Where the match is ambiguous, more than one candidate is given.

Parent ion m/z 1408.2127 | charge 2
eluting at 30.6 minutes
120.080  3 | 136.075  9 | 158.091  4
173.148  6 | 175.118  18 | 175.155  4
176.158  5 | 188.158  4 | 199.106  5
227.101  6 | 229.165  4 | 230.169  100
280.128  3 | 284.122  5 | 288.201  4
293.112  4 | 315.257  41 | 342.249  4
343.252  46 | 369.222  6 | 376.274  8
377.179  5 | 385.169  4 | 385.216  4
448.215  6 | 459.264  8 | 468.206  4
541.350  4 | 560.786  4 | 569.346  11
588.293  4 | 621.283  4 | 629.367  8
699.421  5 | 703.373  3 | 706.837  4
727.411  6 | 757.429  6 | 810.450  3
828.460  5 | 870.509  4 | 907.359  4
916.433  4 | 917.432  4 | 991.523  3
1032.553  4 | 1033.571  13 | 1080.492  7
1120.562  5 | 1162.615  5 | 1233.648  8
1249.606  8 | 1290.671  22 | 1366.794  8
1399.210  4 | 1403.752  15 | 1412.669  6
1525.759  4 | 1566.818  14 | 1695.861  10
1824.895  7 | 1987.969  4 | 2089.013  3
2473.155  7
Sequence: [TMT6plex]-LPEGTTYEEYLGAEYLQAVGNIR
Estimated confidence: 99%
Mods: a TMT 6/10/11-plex tag on the N-terminus; Elemental formula: C124[13C]4H196N29[15N]O41; Error: -6.0 ppm; Matched intensity: 80%; Bonds covered: 18 of 22; Observed mass: 2814.411 Da
Labelled peaks: 136.075 immonium Y; 158.091 y1-NH3; 175.118 y1; 199.106 internal PE-CO; 227.101 internal PE; 230.169 intact tag; 284.122 internal PEG; 288.201 y2; 293.112 internal YE; 315.257 a1; 343.252 b1; 385.169 internal PEGT; 385.216 y3-NH3; 459.264 y4; 541.350 a3; 569.346 b3; 629.367 y6; 699.421 a5; 727.411 b5; 757.429 y7; 810.450 b6-H2O; 828.460 b6; 870.509 y8; 991.523 b7; 1033.571 y9; 1120.562 b8; 1162.615 y10; 1233.648 y11; 1249.606 b9; 1290.671 y12; 1399.210 p-H2O++; 1403.752 y13; 1412.669 b10; 1525.759 b11; 1566.818 y14; 1695.861 y15; 1824.895 y16; 1987.969 y17; 2089.013 y18; 2473.155 y22

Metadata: Peptides were produced with trypsin as the protease. The fragmentation method was HCD.